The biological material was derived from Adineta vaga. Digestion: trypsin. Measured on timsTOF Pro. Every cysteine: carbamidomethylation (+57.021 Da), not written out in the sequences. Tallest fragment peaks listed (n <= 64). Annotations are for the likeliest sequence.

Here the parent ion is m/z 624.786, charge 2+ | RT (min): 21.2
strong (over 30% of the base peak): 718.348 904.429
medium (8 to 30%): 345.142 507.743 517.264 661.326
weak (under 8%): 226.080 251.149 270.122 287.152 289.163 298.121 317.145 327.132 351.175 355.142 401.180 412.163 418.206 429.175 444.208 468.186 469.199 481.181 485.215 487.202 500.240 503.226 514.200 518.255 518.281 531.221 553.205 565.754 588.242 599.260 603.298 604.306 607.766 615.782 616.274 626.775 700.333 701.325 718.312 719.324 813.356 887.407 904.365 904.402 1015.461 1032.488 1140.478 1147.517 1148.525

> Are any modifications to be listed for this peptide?
Nope.

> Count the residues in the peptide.
Number of residues: 11.

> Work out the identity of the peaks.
[(289.163, "y2 +NR"), (418.206, "y3 +E"), (604.306, "y5 +SV"), (661.326, "y6 +G"), (718.348, "y7 +G"), (904.429, "y8 +W"), (1032.488, "y9 +Q"), (1147.517, "y10 +D"), (345.142, "b3 +TDQ"), (531.221, "b4 +W"), (588.242, "b5 +G"), (401.180, "y3-NH3"), (700.333, "y7-H2O"), (701.325, "y7-NH3"), (887.407, "y8-NH3"), (444.208, "y8-NH3 2+"), (1015.461, "y9-NH3"), (507.743, "y9-H2O 2+"), (327.132, "b3-H2O"), (813.356, "b8-H2O"), (317.145, "a3"), (503.226, "a4"), (615.782, "precursor-H2O 2+"), (616.274, "precursor-NH3 2+"), (1148.525, "y10 M+1")]

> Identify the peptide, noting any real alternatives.
TDQWGGSVENR
ID confidence: 99%
Next best: none in contention

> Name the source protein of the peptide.
NADH:flavin oxidoreductase/NADH oxidase N-terminal domain-containing protein (OXD698_LOCUS31343, A0A819QXY0, Adineta steineri), residues 181 to 191 (shared; other genes: 7).

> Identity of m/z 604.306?
The peak at m/z 604.306 comes from y5, that is, the last 5 residues (SVENR), charge 1+.

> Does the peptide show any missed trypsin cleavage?
Zero missed sites.

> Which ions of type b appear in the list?
b3, b4 and b5.